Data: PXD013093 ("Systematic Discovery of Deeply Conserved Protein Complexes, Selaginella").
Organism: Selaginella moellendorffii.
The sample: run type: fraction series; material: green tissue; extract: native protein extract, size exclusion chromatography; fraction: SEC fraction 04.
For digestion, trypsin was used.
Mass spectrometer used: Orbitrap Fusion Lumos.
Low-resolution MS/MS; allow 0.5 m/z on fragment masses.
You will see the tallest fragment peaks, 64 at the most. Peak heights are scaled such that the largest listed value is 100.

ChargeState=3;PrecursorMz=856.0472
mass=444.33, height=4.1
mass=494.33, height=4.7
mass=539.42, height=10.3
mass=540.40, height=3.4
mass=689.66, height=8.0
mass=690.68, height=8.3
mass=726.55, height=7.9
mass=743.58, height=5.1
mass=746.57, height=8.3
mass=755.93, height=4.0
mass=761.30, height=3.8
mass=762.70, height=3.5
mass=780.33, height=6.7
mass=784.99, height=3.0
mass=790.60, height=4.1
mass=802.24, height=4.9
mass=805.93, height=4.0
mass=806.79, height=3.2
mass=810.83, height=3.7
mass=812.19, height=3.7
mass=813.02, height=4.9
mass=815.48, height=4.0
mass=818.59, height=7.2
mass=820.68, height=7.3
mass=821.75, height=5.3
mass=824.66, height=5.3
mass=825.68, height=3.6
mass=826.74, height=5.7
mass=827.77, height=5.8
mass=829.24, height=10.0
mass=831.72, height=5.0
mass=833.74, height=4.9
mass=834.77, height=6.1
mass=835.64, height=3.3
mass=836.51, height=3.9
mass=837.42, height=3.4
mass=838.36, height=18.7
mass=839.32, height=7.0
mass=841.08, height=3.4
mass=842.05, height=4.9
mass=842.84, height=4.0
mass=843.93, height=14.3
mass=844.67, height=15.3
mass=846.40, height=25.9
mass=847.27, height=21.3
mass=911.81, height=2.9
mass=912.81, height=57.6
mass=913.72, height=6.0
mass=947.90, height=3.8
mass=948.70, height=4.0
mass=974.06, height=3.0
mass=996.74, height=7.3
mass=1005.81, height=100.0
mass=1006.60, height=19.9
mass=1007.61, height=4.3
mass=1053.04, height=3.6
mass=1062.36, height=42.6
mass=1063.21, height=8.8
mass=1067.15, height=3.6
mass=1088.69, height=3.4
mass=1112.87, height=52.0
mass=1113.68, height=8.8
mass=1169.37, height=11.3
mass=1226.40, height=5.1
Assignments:
| m/z | ion |
|---|---|
| 912.81 | y17++ |
| 1005.81 | y18++ |
| 1062.36 | y19++ |
| 1112.87 | y20++ |
| 1169.37 | y21++ |
| 444.33 | b4 |
| 539.42 | b5-H2O |
| 540.40 | b5-H2O iso1 |
Possible peptides:
1. DNLTLWTSDM[+15.9949]QEEGAGEGKDEKP (0.99)
Elemental formula: C106H164N28O44S | Theoretical neutral mass: 2565.1177 Da | Precursor error: +0.8 ppm | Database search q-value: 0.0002 | From protein: 14-3-3 domain-containing protein (SELMODRAFT_184464, D8R448) | Location: 229-251